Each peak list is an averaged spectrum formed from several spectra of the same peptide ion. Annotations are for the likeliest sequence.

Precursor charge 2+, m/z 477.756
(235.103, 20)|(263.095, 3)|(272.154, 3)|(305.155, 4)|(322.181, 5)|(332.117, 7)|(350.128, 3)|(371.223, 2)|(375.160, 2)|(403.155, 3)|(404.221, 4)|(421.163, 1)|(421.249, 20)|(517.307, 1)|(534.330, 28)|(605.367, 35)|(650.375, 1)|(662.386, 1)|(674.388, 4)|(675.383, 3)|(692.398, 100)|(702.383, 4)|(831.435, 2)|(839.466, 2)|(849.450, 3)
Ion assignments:
322.181: y2 +FR
421.249: y3 +V
534.330: y4 +I
605.367: y5 +A
692.398: y6 +S
839.466: y7 +F
263.095: b2 +DF
350.128: b3 +S
421.163: b4 +A
305.155: y2-NH3
404.221: y3-NH3
517.307: y4-NH3
674.388: y6-H2O
332.117: b3-H2O
403.155: b4-H2O
235.103: a2
272.154: int SAI
371.223: int SAIV
675.383: y6-H2O 13C
Ranked matches: {"DFSAIVFR": 0.99}

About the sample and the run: The biological material was derived from Zea mays. Note that fragmentation was by CID.